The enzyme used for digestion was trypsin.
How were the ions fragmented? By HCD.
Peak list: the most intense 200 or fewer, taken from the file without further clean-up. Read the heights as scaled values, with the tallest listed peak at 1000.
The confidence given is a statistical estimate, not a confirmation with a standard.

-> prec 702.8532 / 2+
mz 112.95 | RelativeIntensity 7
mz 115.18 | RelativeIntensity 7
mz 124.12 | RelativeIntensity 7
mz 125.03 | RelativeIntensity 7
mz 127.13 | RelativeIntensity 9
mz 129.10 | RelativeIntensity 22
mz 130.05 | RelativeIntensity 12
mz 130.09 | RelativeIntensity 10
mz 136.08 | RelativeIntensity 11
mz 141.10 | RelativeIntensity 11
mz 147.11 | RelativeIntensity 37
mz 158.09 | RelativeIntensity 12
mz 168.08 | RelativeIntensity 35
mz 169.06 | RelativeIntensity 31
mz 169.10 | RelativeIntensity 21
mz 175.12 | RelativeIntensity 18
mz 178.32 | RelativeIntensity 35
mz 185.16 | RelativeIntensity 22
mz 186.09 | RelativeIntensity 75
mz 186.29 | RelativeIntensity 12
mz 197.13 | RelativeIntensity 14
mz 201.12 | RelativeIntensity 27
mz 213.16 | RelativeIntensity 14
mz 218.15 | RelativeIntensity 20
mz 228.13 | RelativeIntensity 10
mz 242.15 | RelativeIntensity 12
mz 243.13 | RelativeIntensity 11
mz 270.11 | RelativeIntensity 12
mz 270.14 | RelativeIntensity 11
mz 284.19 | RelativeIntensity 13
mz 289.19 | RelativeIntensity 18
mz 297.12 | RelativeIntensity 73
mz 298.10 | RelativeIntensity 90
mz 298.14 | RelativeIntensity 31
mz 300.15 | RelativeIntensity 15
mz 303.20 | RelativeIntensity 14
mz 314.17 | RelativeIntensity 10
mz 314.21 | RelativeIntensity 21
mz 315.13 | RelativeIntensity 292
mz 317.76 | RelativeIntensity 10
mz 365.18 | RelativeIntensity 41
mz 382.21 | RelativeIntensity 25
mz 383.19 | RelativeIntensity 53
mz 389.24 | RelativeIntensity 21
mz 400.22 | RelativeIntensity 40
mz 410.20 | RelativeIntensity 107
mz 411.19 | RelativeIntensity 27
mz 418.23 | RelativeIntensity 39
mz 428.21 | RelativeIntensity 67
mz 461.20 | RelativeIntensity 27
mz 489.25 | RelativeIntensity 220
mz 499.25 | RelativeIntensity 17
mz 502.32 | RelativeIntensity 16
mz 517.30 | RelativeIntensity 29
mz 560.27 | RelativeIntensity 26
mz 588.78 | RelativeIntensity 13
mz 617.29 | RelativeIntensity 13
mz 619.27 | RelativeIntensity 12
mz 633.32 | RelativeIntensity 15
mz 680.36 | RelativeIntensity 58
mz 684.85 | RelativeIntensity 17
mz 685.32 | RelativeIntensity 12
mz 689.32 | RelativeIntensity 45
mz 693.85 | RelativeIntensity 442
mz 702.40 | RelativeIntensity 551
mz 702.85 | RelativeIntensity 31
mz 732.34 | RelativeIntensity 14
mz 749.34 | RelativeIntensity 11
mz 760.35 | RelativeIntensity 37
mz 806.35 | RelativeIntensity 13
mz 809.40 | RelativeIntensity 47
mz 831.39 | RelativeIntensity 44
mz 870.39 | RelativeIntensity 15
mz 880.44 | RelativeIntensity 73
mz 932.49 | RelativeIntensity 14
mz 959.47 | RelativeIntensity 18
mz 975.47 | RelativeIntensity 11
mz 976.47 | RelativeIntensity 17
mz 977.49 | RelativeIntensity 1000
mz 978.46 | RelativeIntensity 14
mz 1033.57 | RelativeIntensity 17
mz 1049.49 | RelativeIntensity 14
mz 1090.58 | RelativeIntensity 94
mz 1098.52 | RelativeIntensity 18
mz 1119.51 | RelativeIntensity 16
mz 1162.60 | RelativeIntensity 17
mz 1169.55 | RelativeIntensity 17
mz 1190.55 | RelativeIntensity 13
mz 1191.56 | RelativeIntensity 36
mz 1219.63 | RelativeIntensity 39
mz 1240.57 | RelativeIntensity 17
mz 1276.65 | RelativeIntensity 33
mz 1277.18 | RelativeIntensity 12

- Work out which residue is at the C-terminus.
  K, lysine.

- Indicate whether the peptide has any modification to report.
  No, none.

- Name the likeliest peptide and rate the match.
  QGEIPAEYVEAAK
Assignment confidence: 99%

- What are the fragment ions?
  129.10 y1-H2O | 130.09 y1-NH3 | 136.08 Imm-Y | 141.10 int(PA-CO) | 147.11 y1 | 158.09 a2 | 168.08 b2-H2O | 169.06 b2-NH3 | 169.10 int(PA) | 186.09 b2 | 201.12 y2-NH3 | 218.15 y2 | 243.13 int(EI) | 289.19 y3 | 297.12 b3-H2O | 298.10 b3-NH3 | 298.14 int(PAE) | 300.15 int(GEI) | 315.13 b3 | 400.22 y4-H2O | 410.20 b4-H2O | 411.19 b4-NH3 | 418.23 y4 | 428.21 b4 | 461.20 int(PAEY) | 489.25 y9++ | 517.30 y5 | 560.27 int(PAEYV) | 680.36 y6 | 689.32 int(PAEYVE) | 693.85 precursor-H2O++ | 702.85 precursor++ | 809.40 y7 | 870.39 b8-H2O | 880.44 y8 | 959.47 y9-H2O | 977.49 y9 | 1090.58 y10 | 1098.52 b10-H2O | 1169.55 b11-H2O | 1219.63 y11 | 1240.57 b12-H2O | 1276.65 y12

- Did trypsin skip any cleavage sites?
  None present.